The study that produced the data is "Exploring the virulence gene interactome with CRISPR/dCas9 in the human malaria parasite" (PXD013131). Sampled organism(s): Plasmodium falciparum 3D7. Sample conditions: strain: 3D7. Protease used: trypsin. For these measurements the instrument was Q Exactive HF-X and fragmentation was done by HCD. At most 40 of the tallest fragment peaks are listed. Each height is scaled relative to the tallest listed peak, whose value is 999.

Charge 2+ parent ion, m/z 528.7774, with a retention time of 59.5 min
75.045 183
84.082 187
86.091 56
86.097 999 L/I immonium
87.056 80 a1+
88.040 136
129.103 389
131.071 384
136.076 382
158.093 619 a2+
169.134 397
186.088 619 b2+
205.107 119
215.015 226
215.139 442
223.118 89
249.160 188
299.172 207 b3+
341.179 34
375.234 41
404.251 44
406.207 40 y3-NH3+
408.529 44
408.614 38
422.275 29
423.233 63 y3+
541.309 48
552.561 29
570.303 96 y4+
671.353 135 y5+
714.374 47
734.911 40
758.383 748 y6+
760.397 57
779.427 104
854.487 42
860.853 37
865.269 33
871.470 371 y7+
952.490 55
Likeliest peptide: NAISTFFTR (firm, 99%)
Modified residues: none; Mass error: +0.2 ppm; Matched intensity: 50%; Cleavages seen: 5 of 8; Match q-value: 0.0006; Protein: 26S proteasome regulatory subunit RPN2, putative (PF3D7_1466300, Q8IKH3); Protein positions: 897-905; Organism: Plasmodium falciparum; Neutral mass: 1055.540 Da